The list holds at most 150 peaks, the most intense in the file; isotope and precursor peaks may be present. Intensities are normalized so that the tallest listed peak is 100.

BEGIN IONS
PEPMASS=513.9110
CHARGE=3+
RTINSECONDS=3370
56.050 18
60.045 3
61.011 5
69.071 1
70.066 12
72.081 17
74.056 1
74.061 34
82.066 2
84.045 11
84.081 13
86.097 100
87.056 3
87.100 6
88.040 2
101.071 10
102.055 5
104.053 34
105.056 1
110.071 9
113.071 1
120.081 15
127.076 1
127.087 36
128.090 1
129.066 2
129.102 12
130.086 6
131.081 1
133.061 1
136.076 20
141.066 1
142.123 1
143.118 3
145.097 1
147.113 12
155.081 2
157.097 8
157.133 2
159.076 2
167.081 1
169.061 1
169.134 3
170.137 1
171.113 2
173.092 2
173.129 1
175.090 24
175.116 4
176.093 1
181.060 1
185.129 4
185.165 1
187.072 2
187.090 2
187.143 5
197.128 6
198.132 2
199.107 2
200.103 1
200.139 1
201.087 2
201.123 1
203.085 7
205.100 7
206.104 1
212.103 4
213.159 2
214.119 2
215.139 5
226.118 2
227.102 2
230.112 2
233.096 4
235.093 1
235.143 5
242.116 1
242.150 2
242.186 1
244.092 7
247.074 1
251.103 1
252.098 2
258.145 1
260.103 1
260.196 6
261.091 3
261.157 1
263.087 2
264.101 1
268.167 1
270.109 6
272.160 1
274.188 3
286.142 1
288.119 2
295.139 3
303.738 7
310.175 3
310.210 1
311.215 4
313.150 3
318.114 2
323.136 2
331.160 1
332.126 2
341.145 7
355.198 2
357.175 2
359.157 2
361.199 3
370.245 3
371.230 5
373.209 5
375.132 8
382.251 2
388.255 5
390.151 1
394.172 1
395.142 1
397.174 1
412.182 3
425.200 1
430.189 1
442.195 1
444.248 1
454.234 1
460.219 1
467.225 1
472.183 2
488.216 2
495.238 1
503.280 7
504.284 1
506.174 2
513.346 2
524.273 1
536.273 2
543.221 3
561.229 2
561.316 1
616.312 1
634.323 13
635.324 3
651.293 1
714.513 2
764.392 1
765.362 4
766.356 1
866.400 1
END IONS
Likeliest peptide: AMEGTALTMMDQLK
Confidence in the match: very strong, 99%
Alternatives: none in contention
Modified residues: none | Formula: C63H110N16O22S3 | Theoretical neutral mass: 1538.7143 Da | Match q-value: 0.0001 | From protein: Phosphate acyltransferase (plsX, A0A3F3HE58) | Taxon: Fructobacillus tropaeoli | Order taken from the database: A1-M2, G4-A6
Fragment annotation: 74.061 is y1++, 84.045 is immonium E-H2O, 84.081 is immonium K-NH3, 86.097 is immonium L/I, 87.100 is immonium L/I M+1, 88.040 is immonium D, 101.071 is immonium Q, 102.055 is immonium E, 104.053 is immonium M, 105.056 is immonium M M+1, 129.102 is y1-H2O+, 130.086 is y1-NH3+, 131.081 is int GT-CO, 141.066 is int GT-H2O, 145.097 is int TA-CO, 147.113 is y1+, 155.081 is int TA-H2O, 157.133 is int AL-CO, 159.076 is int GT, 169.061 is int EG-H2O, 173.092 is int TA, 175.090 is a2+, 176.093 is a2+ M+1, 185.129 is int AL, 187.072 is int EG, 187.143 is int LT-CO, 197.128 is int LT-H2O, 198.132 is int LT-H2O M+1, 203.085 is b2+, 205.100 is int TM-CO, 206.104 is int TM-CO M+1, 212.103 is int GTA-H2O, 215.139 is int LT, 230.112 is int GTA, 233.096 is int TM, 235.093 is int MM-CO, 242.150 is int QL, 242.186 is y2-H2O+, 244.092 is int DQ, 247.074 is int MD, 260.196 is y2+, 261.091 is int ME, 263.087 is int MM, 270.109 is int EGT-H2O, 288.119 is int EGT, 318.114 is int MEG, 332.126 is b3+, 357.175 is int DQL, 359.157 is int EGTA, 370.245 is y3-H2O+, 371.230 is y3-NH3+, 375.132 is int MDQ, 388.255 is y3+, 425.200 is y7-NH3++, 472.183 is b5-H2O+, 488.216 is int MDQL, 503.280 is y4+, 504.284 is y4+ M+1, 506.174 is int MMDQ, 543.221 is b6-H2O+, 561.229 is b6+, 616.312 is y5-H2O+, 634.323 is y5+, 635.324 is y5+ M+1, 765.362 is y6+, 866.400 is y7+

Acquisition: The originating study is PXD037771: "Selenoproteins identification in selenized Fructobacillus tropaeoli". organism=Fructobacillus tropaeoli. Sample conditions: strain: CRL 2034; material: cell-free extract; medium: MRSf; time: 24 h growth; extract: size-exclusion chromatography selenium peak fraction, trypsin digest. Protease: trypsin. Run on Q Exactive HF, fragmented with HCD.